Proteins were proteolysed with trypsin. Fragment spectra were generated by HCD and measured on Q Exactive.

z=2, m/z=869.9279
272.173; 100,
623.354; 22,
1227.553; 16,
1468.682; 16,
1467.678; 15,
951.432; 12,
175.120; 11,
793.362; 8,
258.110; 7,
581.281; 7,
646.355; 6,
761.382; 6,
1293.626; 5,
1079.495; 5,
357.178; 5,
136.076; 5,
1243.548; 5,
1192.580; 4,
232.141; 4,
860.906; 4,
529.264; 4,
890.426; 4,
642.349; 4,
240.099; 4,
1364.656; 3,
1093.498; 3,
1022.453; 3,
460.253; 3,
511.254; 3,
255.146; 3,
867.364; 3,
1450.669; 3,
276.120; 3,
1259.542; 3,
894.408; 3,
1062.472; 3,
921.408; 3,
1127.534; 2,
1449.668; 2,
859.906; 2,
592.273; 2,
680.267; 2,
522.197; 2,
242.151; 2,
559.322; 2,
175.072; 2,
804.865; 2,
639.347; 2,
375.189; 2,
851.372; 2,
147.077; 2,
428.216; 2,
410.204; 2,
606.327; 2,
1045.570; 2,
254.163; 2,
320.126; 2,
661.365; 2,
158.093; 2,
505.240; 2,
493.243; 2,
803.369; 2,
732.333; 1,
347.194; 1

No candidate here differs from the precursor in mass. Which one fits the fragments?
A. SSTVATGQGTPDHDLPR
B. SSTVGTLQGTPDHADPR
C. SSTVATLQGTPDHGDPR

C, SSTVATLQGTPDHGDPR. Count of matched b and y ions: 10 for A, 8 for B and 14 for C.

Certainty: very high, 99%
Ion assignments: y1 +R = 175.120; y2 +P = 272.173; y5 +HGD = 581.281; y7 +PD = 793.362; y8 +T = 894.408; y9 +G = 951.432; y10 +Q = 1079.495; y11 +L = 1192.580; y12 +T = 1293.626; y13 +A = 1364.656; b2 +SS = 175.072; b3 +T = 276.120; b4 +V = 375.189; b15 = 1467.678; y1-NH3 = 158.093; y2-H2O = 254.163; y2-NH3 = 255.146; y10-NH3 = 1062.472; b3-H2O = 258.110; b4-H2O = 357.178; b5-H2O = 428.216; b6-H2O = 529.264; b7-H2O = 642.349; b15-H2O = 1449.668; a2 = 147.077; a4 = 347.194; internal-LQ = 242.151; internal-PDHGD = 522.197; b15-H2O isotope = 1450.669; b15 isotope = 1468.682